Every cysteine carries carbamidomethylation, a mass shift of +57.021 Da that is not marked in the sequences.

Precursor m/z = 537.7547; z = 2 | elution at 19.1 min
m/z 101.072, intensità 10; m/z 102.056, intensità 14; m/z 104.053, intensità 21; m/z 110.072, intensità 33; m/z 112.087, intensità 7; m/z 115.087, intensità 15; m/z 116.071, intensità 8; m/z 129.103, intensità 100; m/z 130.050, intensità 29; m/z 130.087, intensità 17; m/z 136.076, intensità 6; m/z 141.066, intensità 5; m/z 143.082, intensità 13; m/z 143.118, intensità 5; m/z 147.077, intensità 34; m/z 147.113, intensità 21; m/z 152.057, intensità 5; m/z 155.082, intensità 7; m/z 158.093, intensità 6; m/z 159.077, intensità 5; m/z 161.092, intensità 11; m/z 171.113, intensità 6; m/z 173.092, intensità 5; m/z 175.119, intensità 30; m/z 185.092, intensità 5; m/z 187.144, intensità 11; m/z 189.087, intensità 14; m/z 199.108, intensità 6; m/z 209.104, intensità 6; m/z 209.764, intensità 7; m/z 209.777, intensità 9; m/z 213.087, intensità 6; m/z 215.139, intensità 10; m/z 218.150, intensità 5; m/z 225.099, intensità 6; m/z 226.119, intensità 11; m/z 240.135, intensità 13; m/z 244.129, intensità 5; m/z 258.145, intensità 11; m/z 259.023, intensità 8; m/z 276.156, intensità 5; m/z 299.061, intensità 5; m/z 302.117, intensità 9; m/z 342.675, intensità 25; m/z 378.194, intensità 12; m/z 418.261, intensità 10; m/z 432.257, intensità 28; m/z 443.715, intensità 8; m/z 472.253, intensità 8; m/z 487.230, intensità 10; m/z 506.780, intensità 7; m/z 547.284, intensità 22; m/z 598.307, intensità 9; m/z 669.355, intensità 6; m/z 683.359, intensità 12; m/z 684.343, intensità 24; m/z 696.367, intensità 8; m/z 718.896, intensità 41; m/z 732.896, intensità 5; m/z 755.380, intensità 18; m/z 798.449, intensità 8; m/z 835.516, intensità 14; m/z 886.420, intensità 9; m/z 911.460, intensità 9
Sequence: TSMAHDGLSR
Reliability: 99%
Elemental formula: C42H71N15O16S
Cleavages seen: 7 of 9
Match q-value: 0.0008
Precursor neutral mass: 1073.495 Da
Identified fragments:
m/z 104.053: imm. M
m/z 110.072: imm. H
m/z 112.087: imm. R-NH3
m/z 158.093: y1-NH3
m/z 161.092: a2
m/z 175.119: y1
m/z 189.087: b2
m/z 240.135: internal GLS-H2O
m/z 258.145: internal GLS
m/z 302.117: b3-H2O
m/z 342.675: y6++
m/z 378.194: y7++
m/z 432.257: y4
m/z 443.715: y8++
m/z 487.230: y9++
m/z 547.284: y5
m/z 684.343: y6
m/z 755.380: y7
m/z 886.420: y8

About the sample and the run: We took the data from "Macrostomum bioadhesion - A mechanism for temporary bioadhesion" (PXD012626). In terms of species, the sample is from Macrostomum lignano. Sample details: strain: DV1. Cleaved with trypsin. Setup: Q Exactive, HCD.